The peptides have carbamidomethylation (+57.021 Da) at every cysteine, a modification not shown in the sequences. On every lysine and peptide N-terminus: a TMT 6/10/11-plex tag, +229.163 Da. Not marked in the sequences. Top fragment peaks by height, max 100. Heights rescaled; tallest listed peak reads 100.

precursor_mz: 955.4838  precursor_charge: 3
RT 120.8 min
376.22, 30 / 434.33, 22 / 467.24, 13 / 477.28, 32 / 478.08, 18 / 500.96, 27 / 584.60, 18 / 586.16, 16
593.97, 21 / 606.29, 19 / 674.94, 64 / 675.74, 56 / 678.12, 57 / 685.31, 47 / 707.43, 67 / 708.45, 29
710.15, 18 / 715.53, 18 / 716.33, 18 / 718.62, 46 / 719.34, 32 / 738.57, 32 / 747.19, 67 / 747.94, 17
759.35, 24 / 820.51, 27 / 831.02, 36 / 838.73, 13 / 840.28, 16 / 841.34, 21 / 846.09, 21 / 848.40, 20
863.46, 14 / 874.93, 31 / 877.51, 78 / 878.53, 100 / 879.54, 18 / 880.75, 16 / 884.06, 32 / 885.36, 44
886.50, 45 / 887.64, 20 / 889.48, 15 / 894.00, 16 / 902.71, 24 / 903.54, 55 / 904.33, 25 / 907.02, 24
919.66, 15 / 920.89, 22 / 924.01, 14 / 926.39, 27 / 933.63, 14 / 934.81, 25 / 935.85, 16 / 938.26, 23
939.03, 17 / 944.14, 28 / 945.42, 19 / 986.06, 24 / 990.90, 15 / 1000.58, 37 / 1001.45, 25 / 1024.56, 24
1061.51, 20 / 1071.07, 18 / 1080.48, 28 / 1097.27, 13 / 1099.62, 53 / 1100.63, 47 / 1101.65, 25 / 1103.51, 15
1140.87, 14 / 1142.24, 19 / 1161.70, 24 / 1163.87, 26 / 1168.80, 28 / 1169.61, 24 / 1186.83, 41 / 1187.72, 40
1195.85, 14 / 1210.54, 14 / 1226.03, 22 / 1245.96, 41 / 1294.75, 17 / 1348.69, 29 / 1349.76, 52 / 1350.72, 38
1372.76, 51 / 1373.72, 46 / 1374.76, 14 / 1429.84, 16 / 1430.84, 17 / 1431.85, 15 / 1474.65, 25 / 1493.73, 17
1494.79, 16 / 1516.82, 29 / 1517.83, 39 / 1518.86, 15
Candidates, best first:
* GDSPVTVDVSWGSPDCVGLTETK | secure, 99%
Explained intensity: 31%
Source protein: Stromal interaction molecule 2 (STIM2, Q9P246)
Precursor neutral mass: 2863.430 Da
Order not fixed by the main ion series: G1-V5, T6-D8, P14-C16
Identified fragments:
877.51	y6
707.43	y4
747.19	y12^2
674.94	y10^2
1099.62	b9
1372.76	b11
685.31	b5
1100.63	b9 isotope
718.62	y11^2
1373.72	b11 isotope
1000.58	b8
477.28	y2
376.22	y1
708.45	y4 isotope
1348.69	y10
1516.82	b13
820.51	y5
1001.45	b8 isotope
945.42	b16^2
606.29	y3
715.53	b12^2
840.28	y13^2

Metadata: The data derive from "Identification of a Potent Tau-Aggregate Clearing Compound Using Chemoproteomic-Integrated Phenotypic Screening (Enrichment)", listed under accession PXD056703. Sample species: Homo sapiens. Experimental condition: strain: SH-SY5Y; material: cell lysate; extract: streptavidin enrichment of probe-labelled proteins. The proteins were cleaved with trypsin. Mass spectrometer Orbitrap Fusion Lumos, fragmentation CID. The fragment scans are low resolution (about ±0.5 m/z).